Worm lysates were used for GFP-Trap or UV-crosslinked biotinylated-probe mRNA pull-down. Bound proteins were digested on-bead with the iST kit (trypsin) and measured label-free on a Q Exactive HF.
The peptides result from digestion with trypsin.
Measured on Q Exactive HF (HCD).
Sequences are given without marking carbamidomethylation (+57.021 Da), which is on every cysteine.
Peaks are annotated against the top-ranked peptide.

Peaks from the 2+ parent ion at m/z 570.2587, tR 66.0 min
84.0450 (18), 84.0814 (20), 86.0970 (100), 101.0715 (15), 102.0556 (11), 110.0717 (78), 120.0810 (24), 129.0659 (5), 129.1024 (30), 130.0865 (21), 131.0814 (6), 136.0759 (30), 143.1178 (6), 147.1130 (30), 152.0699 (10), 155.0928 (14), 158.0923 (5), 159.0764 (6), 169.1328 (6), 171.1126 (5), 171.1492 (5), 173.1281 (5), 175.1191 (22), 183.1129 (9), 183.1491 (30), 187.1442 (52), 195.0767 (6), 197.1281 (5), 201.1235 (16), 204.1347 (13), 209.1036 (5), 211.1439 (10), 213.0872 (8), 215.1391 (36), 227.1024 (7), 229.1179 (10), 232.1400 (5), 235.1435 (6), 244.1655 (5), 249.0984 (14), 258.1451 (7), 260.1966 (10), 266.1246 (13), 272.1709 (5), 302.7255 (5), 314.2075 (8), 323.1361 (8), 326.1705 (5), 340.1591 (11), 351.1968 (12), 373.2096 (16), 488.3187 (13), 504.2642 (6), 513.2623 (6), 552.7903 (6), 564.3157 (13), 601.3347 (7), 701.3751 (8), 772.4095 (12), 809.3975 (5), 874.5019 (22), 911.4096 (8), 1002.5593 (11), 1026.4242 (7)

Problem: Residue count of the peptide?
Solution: The peptide is 9 residues long.

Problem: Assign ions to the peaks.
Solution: 147.1130 y1 | 260.1966 y2 | 504.2642 y4 | 1026.4242 y8 | 229.1179 b2 | 129.1024 y1-18 | 130.0865 y1-17 | 201.1235 a2 | 84.0450 imm E-18 | 84.0814 imm K-17 | 86.0970 imm L/I | 102.0556 imm E | 136.0759 imm Y

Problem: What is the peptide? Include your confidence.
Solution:
1. LDDYEDELK | confident

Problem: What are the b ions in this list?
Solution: b2.

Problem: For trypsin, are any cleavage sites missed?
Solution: There are none.